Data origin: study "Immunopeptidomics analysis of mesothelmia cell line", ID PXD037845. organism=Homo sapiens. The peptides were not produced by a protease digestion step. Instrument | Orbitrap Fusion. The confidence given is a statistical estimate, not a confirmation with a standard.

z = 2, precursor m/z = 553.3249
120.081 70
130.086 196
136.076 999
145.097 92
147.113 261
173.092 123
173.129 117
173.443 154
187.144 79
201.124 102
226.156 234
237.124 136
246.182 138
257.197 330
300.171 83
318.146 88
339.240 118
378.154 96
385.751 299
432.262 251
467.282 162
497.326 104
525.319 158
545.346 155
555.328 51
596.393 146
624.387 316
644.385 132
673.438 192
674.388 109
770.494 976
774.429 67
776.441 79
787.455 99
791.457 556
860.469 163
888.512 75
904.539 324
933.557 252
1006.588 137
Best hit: ATYPKIWVK, 99%
Molecular formula: C55H84N12O12
Error: +1.9 ppm
Intensity explained: 65%
Bonds covered: 7 of 8
Protein: Complement factor B (CFB, P00751)
Protein positions: 315-323
Residues whose order the peaks leave open: A1-T2
Interpreted peaks: y1 (147.113); y2 (246.182); y3 (432.262); y4 (545.346); y5 (673.438); y6 (770.494); y6²⁺ (385.751); y7 (933.557); y7²⁺ (467.282); b2 (173.092); b6 (674.388); b7 (860.469); y1-NH3 (130.086); b3-H2O (318.146); a2 (145.097); int(PK) (226.156); int(IW) (300.171); int(PKI) (339.240); int(PKIW) (525.319); int(PKIWV) (624.387); Imm-Y (136.076)